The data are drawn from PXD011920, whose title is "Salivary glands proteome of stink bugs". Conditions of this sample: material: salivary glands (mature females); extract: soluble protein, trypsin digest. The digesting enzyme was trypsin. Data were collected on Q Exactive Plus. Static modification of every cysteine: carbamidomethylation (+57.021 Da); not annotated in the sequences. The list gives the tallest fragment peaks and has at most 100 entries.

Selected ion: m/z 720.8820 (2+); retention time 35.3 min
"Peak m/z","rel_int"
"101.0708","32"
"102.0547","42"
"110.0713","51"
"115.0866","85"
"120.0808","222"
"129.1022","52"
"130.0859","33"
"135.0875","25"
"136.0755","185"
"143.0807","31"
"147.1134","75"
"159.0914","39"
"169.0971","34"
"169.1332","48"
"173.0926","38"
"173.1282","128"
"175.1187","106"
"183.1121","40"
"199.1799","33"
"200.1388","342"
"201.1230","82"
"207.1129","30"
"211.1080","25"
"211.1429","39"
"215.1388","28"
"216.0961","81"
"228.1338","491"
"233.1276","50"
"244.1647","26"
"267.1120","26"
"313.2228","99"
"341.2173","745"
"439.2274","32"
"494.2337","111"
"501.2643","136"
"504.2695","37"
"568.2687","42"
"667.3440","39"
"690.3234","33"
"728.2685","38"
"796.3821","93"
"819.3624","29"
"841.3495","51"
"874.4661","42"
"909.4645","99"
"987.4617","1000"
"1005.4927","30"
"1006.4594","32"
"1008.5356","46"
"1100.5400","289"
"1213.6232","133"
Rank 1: NLIIPAEGEDELK 99%
PTMs: none
Mass error: -0.9 ppm
Intensity explained: 64%
Cleavages seen: 7 of 12
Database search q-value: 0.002
Labelled peaks: 102.0547 = imm(E); 129.1022 = y1-H2O; 130.0859 = y1-NH3; 147.1134 = y1; 169.0971 = internal PA; 200.1388 = a2; 211.1080 = b2-NH3; 211.1429 = internal IP; 228.1338 = b2; 313.2228 = a3; 341.2173 = b3; 494.2337 = y9(2+); 504.2695 = y4; 690.3234 = y6; 819.3624 = y7; 987.4617 = y9; 1100.5400 = y10; 1213.6232 = y11